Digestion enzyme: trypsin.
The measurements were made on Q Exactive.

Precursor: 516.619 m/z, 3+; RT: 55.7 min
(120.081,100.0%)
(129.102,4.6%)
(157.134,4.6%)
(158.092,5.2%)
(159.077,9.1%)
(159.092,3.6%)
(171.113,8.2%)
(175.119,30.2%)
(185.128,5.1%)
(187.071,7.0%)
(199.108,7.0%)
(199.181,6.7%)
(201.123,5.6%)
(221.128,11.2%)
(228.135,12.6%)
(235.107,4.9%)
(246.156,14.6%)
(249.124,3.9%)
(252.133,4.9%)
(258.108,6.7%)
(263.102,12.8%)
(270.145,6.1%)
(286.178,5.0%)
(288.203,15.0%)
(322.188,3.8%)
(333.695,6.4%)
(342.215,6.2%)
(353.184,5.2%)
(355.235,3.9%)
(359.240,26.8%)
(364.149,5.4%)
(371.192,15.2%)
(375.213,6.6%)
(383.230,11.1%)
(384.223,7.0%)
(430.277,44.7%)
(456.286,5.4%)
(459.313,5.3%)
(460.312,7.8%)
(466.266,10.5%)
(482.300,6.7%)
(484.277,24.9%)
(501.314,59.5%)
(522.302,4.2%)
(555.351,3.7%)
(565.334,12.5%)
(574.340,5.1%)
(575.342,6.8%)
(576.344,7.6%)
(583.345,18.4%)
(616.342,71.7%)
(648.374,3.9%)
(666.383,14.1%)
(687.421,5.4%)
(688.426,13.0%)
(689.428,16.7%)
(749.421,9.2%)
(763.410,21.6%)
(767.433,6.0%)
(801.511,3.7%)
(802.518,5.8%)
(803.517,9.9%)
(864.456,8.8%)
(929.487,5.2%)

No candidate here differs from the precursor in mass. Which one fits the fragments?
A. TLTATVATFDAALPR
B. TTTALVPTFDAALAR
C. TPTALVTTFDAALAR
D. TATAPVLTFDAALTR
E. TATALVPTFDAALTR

Select C (TPTALVTTFDAALAR). b and y ions that find a matching peak: 2 for A, 8 for B, 12 for C, 1 for D and 1 for E.

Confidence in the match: near certain, 98%
Matched peaks: y1 = 175.119; y2 = 246.156; y3 = 359.240; y4 = 430.277; y5 = 501.314; y6 = 616.342; y7 = 763.410; y8 = 864.456; b2 = 199.108; b4 = 371.192; b5 = 484.277; b6 = 583.345; y1-NH3 = 158.092; y3-NH3 = 342.215; b4-H2O = 353.184; b5-H2O = 466.266; b6-H2O = 565.334; b7-H2O = 666.383; b8-H2O = 767.433; a2 = 171.113; a6 = 555.351; internal-AL-CO = 157.134; internal-DA-CO = 159.077; internal-AL = 185.128; internal-DA = 187.071; internal-VT = 201.123; internal-TF-CO = 221.128; internal-FD-CO = 235.107; internal-TF = 249.124; internal-PTA-H2O = 252.133; internal-DAA = 258.108; internal-FD = 263.102; internal-PTA = 270.145; internal-TAL = 286.178; internal-TFD = 364.149; internal-PTAL = 383.230; internal-PTALV = 482.300; F immonium = 120.081